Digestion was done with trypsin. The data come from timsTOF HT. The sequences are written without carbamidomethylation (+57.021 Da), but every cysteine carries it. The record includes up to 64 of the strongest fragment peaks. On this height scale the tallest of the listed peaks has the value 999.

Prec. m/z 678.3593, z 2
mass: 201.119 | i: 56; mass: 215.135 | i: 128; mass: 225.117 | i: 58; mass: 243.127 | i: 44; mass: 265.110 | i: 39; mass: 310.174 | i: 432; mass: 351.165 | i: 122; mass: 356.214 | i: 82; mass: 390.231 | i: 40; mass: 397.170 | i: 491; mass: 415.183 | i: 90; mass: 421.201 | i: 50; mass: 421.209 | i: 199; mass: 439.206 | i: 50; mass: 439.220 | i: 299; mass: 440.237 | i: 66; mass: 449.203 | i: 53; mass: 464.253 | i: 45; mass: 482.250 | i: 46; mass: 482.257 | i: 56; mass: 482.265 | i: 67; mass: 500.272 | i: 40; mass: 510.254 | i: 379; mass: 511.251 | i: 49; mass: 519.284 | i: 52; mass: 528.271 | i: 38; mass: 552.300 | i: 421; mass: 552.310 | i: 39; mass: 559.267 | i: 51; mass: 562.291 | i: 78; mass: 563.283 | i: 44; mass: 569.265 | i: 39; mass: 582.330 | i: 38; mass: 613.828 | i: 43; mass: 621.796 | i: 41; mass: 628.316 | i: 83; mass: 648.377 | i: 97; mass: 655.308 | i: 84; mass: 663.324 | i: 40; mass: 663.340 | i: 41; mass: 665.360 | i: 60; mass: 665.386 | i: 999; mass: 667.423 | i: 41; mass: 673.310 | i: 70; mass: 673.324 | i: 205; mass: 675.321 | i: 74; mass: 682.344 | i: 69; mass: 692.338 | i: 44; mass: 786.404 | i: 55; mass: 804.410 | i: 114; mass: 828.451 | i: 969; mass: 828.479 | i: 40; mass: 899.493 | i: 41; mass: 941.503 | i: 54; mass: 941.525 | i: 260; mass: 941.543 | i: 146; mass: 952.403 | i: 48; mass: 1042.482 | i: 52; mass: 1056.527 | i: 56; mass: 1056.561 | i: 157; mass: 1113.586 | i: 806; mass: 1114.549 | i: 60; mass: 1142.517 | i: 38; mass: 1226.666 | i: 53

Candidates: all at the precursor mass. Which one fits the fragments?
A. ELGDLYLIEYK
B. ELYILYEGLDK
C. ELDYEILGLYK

A = ELGDLYLIEYK. Compare the matched b and y ions: 13 for A, 4 for B and 4 for C.

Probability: 99%
Matched peaks: 310.174 y2; 439.220 y3; 552.300 y4; 665.386 y5; 828.451 y6; 941.543 y7; 1056.561 y8; 1113.586 y9; 1226.666 y10; 613.828 y10 2+; 415.183 b4; 528.271 b5; 804.410 b7; 421.209 y3-H2O; 397.170 b4-H2O; 510.254 b5-H2O; 673.324 b6-H2O; 786.404 b7-H2O; 899.493 b8-H2O; 500.272 a5; 449.203 int(GDLY); 519.284 int(YLIE)